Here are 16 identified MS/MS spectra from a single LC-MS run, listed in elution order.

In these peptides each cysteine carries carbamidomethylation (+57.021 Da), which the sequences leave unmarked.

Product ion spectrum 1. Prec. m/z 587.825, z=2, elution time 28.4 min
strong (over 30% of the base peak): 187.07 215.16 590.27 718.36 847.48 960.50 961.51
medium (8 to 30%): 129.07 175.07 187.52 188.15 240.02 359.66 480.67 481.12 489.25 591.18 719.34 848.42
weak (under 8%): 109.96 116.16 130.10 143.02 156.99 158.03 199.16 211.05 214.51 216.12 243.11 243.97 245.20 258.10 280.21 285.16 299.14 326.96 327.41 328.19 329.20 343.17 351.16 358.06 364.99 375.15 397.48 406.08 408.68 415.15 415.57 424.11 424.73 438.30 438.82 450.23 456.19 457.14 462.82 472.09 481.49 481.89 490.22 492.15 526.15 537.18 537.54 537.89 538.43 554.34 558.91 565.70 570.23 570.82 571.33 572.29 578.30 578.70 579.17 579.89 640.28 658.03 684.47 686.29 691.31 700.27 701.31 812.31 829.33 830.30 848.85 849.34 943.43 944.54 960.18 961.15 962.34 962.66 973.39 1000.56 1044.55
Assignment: TLIEKTNAER - 99%
Modified residues: none; Share of listed intensity explained: 64%; Bond coverage: 7 of 9
Annotated peaks:
y1+	175.07
y3+	375.15
y4+	489.25
y5+	590.27
y6+	718.36
y6++	359.66
y7+	847.48
y8+	960.50
y8++	480.67
b2+	215.16
b3+	328.19
b9+	1000.56
y5-H2O+	572.29
y6-H2O+	700.27
y6-NH3+	701.31
y7-H2O+	829.33
y8-NH3+	943.43
a2+	187.07
y4+ iso1	490.22
y5+ iso1	591.18
y6+ iso1	719.34
y7+ iso1	848.42

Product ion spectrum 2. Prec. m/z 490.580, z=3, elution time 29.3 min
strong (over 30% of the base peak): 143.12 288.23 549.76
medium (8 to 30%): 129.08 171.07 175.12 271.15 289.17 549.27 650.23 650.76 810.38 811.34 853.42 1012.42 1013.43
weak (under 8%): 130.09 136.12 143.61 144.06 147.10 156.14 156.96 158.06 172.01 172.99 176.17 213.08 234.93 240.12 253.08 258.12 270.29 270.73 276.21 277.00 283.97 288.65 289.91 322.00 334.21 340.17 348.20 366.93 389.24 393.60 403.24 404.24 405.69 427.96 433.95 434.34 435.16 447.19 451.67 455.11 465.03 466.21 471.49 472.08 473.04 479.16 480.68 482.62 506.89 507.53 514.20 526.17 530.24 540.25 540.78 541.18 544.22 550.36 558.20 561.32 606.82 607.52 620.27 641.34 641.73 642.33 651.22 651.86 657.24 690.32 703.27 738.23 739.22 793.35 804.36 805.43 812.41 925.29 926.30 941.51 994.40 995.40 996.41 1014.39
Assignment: GLSDHRTYHDLR - 99%
Modified residues: none; Share of listed intensity explained: 47%; Bond coverage: 9 of 11
Annotated peaks:
y1+	175.12
y2+	288.23
y3+	403.24
y4+	540.25
y5+	703.27
y6+	804.36
y8++	549.76
y9++	606.82
y10++	650.76
b2+	171.07
b3+	258.12
b3-H2O+	240.12
a2+	143.12
imm(Y)	136.12
y3+ iso1	404.24
y6+ iso1	805.43

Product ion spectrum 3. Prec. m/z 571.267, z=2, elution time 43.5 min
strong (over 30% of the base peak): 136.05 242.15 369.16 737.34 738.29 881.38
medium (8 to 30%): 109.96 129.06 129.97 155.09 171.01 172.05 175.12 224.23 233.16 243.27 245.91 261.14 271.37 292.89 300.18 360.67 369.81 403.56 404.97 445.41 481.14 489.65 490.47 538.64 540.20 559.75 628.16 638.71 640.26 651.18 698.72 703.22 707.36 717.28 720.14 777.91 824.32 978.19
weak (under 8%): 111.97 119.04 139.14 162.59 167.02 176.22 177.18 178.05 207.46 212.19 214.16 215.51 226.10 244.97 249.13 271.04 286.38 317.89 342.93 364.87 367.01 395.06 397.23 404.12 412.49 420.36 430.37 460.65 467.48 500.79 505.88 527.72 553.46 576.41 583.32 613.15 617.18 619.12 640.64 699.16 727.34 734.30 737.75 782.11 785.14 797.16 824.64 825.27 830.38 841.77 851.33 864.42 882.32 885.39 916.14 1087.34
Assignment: YPGSPGSYSAR - 99%
Modified residues: none; Share of listed intensity explained: 28%; Bond coverage: 7 of 10
Annotated peaks:
y1+	175.12
y5+	583.32
y6+	640.26
y7+	737.34
y7++	369.16
y8+	824.32
y9+	881.38
y10++	489.65
b2+	261.14
y9-NH3+	864.42
b3-H2O+	300.18
b7-H2O+	628.16
a2+	233.16
y9+ iso1	882.32

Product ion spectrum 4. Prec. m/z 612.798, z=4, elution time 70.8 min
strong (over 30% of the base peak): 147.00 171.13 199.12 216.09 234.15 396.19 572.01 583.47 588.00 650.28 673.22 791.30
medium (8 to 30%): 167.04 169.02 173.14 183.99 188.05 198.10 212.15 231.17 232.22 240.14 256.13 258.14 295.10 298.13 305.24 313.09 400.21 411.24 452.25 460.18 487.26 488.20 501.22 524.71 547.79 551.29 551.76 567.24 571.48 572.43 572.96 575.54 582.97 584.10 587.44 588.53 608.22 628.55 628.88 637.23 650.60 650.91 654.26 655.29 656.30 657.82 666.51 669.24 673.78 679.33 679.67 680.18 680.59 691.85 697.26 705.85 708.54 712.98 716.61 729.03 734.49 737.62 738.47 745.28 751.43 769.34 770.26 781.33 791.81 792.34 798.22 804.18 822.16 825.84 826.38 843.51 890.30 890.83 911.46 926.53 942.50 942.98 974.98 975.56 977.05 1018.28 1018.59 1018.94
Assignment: TPNTSPAELKDM[Oxidation]VEKHSDFASK - 99%
Modified residues: oxidation on M12; Share of listed intensity explained: 34%; Bond coverage: 13 of 21
Annotated peaks:
y1+	147.00
y2+	234.15
y3+	305.24
y4+	452.25
y5+	567.24
y6+	654.26
y7+	791.30
y13++	769.34
y14++	825.84
y17+++	650.28
b2+	199.12
b3+	313.09
b5+	501.22
b7+	669.24
b9+	911.46
y2-H2O+	216.09
y6-NH3+	637.23
b3-H2O+	295.10
b8-NH3+	781.33
a2+	171.13
b4-H2O+ or y7++	396.19

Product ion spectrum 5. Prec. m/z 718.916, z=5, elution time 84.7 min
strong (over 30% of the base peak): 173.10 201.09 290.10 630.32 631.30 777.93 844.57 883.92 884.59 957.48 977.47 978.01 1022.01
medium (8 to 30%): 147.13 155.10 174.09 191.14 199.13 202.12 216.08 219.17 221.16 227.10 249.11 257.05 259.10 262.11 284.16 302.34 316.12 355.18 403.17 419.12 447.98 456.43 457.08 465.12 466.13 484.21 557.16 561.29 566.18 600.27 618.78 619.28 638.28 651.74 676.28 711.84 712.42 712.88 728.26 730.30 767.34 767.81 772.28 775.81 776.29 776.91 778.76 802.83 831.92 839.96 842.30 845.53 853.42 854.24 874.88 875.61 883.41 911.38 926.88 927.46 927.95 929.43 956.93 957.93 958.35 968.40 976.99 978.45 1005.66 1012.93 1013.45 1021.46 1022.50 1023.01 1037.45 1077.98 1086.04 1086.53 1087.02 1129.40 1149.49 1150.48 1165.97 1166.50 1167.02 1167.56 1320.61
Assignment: STCHNQNSMSICEEFSQQADDKGCFRQVVK - 99%
Modified residues: only the fixed ones; Share of listed intensity explained: 21%; Bond coverage: 10 of 29
Annotated peaks:
y1+	147.13
y3++	173.10
y15++	883.92
y18++	1086.04
y19++	1165.97
y19+++	777.93
y21+++	844.57
b5+	600.27
b6+	728.26
b7+	842.30
b8+	929.43
y6+ or y13++	776.29
b14++ or y14++	839.96
b16++ or y16++	956.93

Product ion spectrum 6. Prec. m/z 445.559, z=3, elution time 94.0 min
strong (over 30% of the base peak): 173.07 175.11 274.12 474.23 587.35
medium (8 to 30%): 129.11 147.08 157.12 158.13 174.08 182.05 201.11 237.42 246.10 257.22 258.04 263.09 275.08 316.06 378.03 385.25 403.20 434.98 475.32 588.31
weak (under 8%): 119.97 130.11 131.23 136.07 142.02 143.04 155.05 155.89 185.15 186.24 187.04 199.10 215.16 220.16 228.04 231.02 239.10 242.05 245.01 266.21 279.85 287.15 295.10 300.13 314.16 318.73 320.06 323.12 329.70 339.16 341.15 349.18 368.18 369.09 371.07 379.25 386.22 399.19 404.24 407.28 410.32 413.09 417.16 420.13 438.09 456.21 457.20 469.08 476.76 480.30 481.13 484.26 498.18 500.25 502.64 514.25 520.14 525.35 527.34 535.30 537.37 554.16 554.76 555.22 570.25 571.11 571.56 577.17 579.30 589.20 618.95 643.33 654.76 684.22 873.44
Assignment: SLDM[Oxidation]DGIIAEVR - 99%
Modified residues: oxidation on M4; Share of listed intensity explained: 48%; Bond coverage: 7 of 11
Annotated peaks:
y1+	175.11
y2+	274.12
y3+	403.20
y4+	474.23
y5+	587.35
b2+	201.11
b3+	316.06
y1-H2O+	157.12
y1-NH3+	158.13
y2-NH3+	257.22
y3-H2O+	385.25
y4-H2O+	456.21
a2+	173.07
y3+ iso1	404.24
y4+ iso1	475.32
y5+ iso1	588.31

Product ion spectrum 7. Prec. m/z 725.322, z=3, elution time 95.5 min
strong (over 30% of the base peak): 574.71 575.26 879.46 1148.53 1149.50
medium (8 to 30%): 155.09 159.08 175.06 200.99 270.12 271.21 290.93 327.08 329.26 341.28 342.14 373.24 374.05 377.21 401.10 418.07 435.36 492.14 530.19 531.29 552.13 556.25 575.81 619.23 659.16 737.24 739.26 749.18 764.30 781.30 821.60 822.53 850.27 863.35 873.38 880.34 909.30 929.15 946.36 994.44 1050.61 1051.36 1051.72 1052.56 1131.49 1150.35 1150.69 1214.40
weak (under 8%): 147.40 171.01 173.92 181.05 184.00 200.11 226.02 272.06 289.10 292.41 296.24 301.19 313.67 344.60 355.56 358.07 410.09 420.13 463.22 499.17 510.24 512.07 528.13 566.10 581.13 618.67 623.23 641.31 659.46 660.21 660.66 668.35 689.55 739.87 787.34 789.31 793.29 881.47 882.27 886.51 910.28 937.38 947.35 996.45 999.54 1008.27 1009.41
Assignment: ECKEYCGVPGDGYEELIR - 99%
Modified residues: only the fixed ones; Share of listed intensity explained: 37%; Bond coverage: 9 of 17
Annotated peaks:
y1+	175.06
y4+	530.19
y5+	659.16
y6+	822.53
y7+	879.46
y8+	994.44
y9+	1051.36
y10+	1148.53
y10++	574.71
b3+	418.07
y2-H2O+	270.12
y5-H2O+	641.31
b7-H2O+	909.30
b8-H2O+	1008.27
b8-NH3+	1009.41
y3+ or b3-NH3+	401.10
y7+ iso1	880.34
y10+ iso1	1149.50

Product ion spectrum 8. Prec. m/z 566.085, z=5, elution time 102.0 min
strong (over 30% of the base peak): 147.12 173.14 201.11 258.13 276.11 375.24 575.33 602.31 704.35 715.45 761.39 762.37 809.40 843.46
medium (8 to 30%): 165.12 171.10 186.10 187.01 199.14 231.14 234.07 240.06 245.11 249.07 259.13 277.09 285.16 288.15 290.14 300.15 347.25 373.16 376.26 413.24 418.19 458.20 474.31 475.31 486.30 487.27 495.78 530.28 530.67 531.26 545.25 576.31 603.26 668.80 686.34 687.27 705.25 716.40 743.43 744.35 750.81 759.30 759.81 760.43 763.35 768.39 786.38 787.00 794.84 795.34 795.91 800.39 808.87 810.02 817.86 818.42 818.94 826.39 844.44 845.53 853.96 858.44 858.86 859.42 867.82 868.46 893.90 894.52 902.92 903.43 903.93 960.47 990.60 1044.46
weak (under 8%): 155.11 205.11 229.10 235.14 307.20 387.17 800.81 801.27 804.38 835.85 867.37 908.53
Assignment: EFNSDKEGHKYVTVVANFGETVVEK - 99%
Modified residues: none; Share of listed intensity explained: 38%; Bond coverage: 13 of 24
Annotated peaks:
y1+	147.12
y2+	276.11
y3+	375.24
y4+	474.31
y5+	575.33
y6+	704.35
y7+	761.39
y8+	908.53
b9+	1044.46
b13++	768.39
b14++	817.86
b15++	867.37
b16++	902.92
b16+++	602.31
y2-H2O+	258.13
y6-H2O+	686.34
y7-H2O+	743.43
b3-H2O+	373.16
a2+	249.07
y17++ or b17++	960.47
y3+ iso1	376.26
y4+ iso1	475.31
y5+ iso1	576.31
y6+ iso1	705.25

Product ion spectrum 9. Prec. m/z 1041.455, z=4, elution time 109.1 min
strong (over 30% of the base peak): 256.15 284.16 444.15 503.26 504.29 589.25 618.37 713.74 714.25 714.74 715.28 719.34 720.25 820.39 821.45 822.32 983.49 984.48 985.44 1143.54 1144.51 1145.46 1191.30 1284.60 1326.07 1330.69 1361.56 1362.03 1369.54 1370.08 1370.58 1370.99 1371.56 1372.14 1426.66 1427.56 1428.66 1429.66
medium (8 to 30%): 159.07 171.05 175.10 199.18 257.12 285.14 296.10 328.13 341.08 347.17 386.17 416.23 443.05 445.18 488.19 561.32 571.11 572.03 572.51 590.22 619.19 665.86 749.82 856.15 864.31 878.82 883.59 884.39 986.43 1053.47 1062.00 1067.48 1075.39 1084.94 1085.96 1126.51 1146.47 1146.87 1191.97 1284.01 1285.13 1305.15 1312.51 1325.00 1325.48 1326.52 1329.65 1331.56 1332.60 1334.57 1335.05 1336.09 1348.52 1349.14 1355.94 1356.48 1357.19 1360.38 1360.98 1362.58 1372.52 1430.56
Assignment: TPENFPCKNLEENYCRNPDGETAPWCYTTDSQLR - 99%
Modified residues: only the fixed ones; Share of listed intensity explained: 27%; Bond coverage: 14 of 33
Annotated peaks:
y1+	175.10
y3+	416.23
y4+	503.26
y5+	618.37
y6+	719.34
y7+	820.39
y8+	983.49
y9+	1143.54
y10+	1329.65
y11+	1426.66
b2+	199.18
b3+	328.13
b5+	589.25
b11+	1330.69
b23++	1369.54
y9-NH3+	1126.51
a2+	171.05
y21+++ or y14++	864.31
b11-H2O+ or y10-NH3+	1312.51
imm(W)	159.07
y7+ iso1	821.45
b11+ iso1	1331.56

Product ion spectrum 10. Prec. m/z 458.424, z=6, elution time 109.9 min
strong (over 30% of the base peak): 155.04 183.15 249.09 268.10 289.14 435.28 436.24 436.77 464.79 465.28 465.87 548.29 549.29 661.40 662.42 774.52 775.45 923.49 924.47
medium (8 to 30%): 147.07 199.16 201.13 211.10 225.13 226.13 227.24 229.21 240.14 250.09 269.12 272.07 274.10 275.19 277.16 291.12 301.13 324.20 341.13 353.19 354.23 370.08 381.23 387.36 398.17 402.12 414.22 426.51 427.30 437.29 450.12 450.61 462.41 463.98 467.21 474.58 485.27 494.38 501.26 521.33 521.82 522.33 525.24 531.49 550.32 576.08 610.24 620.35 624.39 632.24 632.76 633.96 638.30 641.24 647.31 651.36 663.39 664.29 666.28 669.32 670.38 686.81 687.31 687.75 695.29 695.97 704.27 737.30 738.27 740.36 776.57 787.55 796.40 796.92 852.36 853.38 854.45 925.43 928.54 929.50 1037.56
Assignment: IYHSHVDAPKDIASGLIGPLILCKK - 99%
Modified residues: only the fixed ones; Share of listed intensity explained: 41%; Bond coverage: 16 of 24
Annotated peaks:
y1+	147.07
y2+	275.19
y3+	435.28
y4+	548.29
y5+	661.40
y6+	774.52
y7++	436.24
y8+	928.54
y8++	464.79
b2+	277.16
b3+	414.22
b4+	501.26
b5+	638.30
b6+	737.30
b7+	852.36
b8+	923.49
b8++	462.41
b15++	796.40
a2+	249.09
y4+ iso1	549.29
y5+ iso1	662.42
y6+ iso1	775.45
b8+ iso1	924.47
y8+ iso1	929.50

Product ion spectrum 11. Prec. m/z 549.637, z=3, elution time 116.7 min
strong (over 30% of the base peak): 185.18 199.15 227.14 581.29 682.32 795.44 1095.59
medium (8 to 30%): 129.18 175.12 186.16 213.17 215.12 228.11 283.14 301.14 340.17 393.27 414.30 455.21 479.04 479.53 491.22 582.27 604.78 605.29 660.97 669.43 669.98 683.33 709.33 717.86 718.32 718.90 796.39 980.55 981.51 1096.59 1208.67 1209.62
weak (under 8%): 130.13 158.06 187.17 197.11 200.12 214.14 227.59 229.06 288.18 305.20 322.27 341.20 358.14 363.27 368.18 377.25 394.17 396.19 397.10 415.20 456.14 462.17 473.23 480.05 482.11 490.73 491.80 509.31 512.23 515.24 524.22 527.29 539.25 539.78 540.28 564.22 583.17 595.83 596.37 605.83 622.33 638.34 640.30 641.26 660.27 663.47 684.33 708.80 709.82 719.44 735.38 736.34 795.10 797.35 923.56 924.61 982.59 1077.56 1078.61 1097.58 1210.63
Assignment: LILGRSDPKANGSYR - 95%
Modified residues: none; Share of listed intensity explained: 28%; Bond coverage: 9 of 14
Annotated peaks:
y1+	175.12
y3++	213.17
y4+	482.11
y5+	596.37
y7+	795.44
b2+	227.14
b3+	340.17
b6+	640.30
b9+	980.55
b9++	491.22
y1-NH3+	158.06
b6-H2O+	622.33
a2+	199.15
b6+ iso1	641.26
y7+ iso1	796.39
b9+ iso1	981.51

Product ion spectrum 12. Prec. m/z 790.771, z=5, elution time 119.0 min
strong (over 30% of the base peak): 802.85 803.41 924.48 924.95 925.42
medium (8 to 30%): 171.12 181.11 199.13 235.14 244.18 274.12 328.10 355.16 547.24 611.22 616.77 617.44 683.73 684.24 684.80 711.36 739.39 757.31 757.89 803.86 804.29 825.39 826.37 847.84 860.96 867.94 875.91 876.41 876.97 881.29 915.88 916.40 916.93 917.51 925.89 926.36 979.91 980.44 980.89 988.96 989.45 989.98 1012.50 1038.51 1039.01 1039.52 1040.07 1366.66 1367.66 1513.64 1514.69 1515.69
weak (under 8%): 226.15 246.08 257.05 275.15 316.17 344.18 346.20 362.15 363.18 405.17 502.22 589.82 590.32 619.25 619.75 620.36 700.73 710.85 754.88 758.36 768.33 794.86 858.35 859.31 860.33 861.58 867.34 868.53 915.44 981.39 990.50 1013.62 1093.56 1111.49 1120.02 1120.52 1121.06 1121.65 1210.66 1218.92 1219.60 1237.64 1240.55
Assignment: LCMAALSHQPQEFPTYVEPTNDEICEAFRRDPK - 99%
Modified residues: only the fixed ones; Share of listed intensity explained: 27%; Bond coverage: 17 of 32
Annotated peaks:
y2+	244.18
y9++	589.82
y11++	710.85
y12++	768.33
y13++	825.39
y14++	875.91
y15++	924.48
y16++	988.96
y17++	1038.51
y18++	1120.02
b2+	274.12
b3+	405.17
b5+	547.24
b9+	1012.50
b11+	1237.64
b11++	619.25
b12+	1366.66
b12++	683.73
b13+	1513.64
b13++	757.31
y2-H2O+	226.15
a2+	246.08
b9+ iso1	1013.62
b12+ iso1	1367.66
b13+ iso1	1514.69

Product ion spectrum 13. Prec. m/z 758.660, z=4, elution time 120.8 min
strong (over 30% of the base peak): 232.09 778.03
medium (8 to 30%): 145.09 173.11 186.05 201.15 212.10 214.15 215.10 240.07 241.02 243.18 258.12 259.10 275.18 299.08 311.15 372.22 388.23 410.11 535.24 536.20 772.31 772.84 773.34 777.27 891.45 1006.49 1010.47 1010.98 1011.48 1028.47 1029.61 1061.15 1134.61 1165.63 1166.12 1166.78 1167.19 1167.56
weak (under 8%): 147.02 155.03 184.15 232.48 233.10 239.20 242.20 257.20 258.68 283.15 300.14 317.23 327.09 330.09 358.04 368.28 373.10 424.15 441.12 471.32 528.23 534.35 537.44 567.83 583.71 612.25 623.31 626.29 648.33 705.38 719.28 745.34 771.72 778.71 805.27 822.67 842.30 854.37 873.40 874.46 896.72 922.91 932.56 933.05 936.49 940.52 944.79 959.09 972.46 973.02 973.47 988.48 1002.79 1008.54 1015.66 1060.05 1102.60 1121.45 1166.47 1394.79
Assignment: SGSLEEVPNVGVNKNIFLKDQDIFIQK - 99%
Modified residues: none; Share of listed intensity explained: 26%; Bond coverage: 16 of 26
Annotated peaks:
y1+	147.02
y2+	275.18
y3+	388.23
y4+	535.24
y5+	648.33
y7+	891.45
y8+	1006.49
y9+	1134.61
y9++	567.83
y11+	1394.79
y15++	932.56
y17++	1010.47
y18++	1060.05
y20++	1165.63
b2+	145.09
b3+	232.09
b4++	173.11
y2-H2O+	257.20
y2-NH3+	258.12
y8-H2O+	988.48
b3-H2O+	214.15

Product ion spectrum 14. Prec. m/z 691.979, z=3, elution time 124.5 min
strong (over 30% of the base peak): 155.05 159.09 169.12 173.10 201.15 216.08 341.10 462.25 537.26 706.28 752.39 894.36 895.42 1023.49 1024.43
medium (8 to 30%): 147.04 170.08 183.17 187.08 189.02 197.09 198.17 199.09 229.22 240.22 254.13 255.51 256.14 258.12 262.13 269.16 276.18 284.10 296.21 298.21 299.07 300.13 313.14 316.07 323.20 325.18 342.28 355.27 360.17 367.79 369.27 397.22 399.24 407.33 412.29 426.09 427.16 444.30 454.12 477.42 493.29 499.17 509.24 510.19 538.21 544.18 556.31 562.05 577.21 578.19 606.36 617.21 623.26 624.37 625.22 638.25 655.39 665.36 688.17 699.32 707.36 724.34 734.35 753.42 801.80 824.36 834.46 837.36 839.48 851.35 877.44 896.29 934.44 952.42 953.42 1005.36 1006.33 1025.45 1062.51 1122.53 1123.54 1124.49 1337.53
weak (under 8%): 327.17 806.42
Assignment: AEPVGPWSQVEGMEDWEK - 99%
Modified residues: none; Share of listed intensity explained: 46%; Bond coverage: 14 of 17
Annotated peaks:
y1+	147.04
y2+	276.18
y3+	462.25
y4+	577.21
y5+	706.28
y6+	837.36
y7+	894.36
y8+	1023.49
y9+	1122.53
y9++	562.05
y11+	1337.53
y14++	839.48
b2+	201.15
b3+	298.21
b4+	397.22
b8+	824.36
b9+	952.42
y2-H2O+	258.12
b8-H2O+	806.42
b9-H2O+	934.44
a2+	173.10
a4+ or b7++	369.27
imm(W)	159.09
y5+ iso1	707.36
y7+ iso1	895.42
b9+ iso1	953.42
y8+ iso1	1024.43
y9+ iso1	1123.54

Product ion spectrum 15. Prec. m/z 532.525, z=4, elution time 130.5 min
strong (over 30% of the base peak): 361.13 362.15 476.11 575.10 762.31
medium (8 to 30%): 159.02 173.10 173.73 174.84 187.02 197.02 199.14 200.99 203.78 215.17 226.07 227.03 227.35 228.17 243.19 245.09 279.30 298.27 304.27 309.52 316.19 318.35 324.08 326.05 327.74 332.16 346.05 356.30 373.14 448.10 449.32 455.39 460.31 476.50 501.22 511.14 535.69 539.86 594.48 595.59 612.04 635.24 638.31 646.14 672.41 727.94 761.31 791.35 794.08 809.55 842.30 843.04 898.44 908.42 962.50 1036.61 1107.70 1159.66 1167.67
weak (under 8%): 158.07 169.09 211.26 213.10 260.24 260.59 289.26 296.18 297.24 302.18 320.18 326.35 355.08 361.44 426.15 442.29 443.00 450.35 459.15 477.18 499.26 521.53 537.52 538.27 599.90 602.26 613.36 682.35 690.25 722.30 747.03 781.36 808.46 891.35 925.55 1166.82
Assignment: IILQGSPVVQMAEDAVDGER - 99%
Modified residues: none; Share of listed intensity explained: 24%; Bond coverage: 8 of 19
Annotated peaks:
y1+	174.84
y3+	361.13
y4+	476.11
y5+	575.10
y6+	646.14
y7+	761.31
b2+	227.03
b8+	808.46
b8-NH3+	791.35
a2+	199.14

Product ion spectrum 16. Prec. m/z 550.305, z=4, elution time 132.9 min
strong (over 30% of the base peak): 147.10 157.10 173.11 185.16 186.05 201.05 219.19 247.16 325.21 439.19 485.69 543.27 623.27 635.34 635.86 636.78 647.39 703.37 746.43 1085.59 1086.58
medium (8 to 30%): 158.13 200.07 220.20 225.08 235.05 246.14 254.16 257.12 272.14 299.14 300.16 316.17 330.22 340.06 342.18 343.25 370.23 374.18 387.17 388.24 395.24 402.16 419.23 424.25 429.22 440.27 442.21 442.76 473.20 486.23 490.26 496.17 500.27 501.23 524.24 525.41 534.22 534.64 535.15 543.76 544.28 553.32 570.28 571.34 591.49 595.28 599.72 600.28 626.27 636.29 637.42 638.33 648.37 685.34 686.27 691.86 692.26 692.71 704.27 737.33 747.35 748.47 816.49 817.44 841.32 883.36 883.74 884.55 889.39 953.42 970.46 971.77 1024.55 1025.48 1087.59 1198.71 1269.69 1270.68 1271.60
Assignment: VFSLAANLIAIDSHVLCGAVK - 99%
Modified residues: only the fixed ones; Share of listed intensity explained: 39%; Bond coverage: 14 of 20
Annotated peaks:
y1+	147.10
y2+	246.14
y4+	374.18
y5+	534.22
y6+	647.39
y7+	746.43
y8+	883.36
y8++	442.21
y9+	970.46
y9++	485.69
y10+	1085.59
y10++	543.27
y11+	1198.71
y11++	600.28
y12+	1269.69
y12++	635.34
y13++	691.86
b2+	247.16
b7+	703.37
b8+	816.49
b3-H2O+	316.17
b4-H2O+	429.22
b5-H2O+	500.27
b7-H2O+	685.34
a2+	219.19
a4+	419.23
a5+	490.26
y6+ iso1	648.37
b7+ iso1	704.27
y10+ iso1	1086.58

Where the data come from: The sample was taken from Mus musculus. Digested with trypsin. Fragment tolerance: 0.5 m/z.